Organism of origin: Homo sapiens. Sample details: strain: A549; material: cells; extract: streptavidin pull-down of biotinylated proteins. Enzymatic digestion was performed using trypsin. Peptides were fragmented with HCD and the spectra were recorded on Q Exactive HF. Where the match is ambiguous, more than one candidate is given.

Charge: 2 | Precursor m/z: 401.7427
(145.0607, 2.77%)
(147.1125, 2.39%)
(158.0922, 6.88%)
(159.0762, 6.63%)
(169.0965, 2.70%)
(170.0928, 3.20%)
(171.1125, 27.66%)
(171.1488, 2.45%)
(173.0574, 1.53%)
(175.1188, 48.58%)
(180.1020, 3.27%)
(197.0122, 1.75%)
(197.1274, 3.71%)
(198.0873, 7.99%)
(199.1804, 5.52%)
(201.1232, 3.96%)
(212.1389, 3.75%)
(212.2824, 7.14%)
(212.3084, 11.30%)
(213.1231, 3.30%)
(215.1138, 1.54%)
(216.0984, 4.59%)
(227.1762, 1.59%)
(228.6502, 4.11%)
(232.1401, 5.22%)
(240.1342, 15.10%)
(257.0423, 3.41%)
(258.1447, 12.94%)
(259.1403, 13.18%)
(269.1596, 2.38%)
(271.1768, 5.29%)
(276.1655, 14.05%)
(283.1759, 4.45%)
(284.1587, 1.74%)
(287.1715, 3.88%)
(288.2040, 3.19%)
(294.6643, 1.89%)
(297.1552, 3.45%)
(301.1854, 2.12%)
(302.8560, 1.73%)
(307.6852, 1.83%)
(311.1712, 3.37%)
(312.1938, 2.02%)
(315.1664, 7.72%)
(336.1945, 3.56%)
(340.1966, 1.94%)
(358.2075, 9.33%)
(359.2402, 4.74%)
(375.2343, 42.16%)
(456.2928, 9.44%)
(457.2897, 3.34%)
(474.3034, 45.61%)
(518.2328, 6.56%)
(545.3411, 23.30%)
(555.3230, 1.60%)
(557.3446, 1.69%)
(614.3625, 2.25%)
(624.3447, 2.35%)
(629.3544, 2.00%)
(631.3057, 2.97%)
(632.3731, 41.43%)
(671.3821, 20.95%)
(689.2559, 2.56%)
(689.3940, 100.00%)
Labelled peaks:
175.1188  y1
276.1655  y2
375.2343  y3
474.3034  y4
545.3411  y5
632.3731  y6
689.3940  y7
171.1125  b2
258.1447  b3
158.0922  y1-NH3
259.1403  y2-NH3
358.2075  y3-NH3
456.2928  y4-H2O
228.6502  y4-H2O 2+
614.3625  y6-H2O
307.6852  y6-H2O 2+
671.3821  y7-H2O
336.1945  y7-H2O 2+
240.1342  b3-H2O
311.1712  b4-H2O
145.0607  int(GS)
159.0762  int(SA)
198.0873  int(GSA-H2O)
201.1232  int(VT)
216.0984  int(GSA)
315.1664  int(GSAV)
Match: LGSAVVTR
Confidence: firm
Mods: none
Formula: C34H63N11O11
Theoretical neutral mass: 801.4709 Da
Cleavages seen: 7 of 7
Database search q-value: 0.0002
Measured neutral mass: 801.471 Da
Residues whose order the peaks leave open: none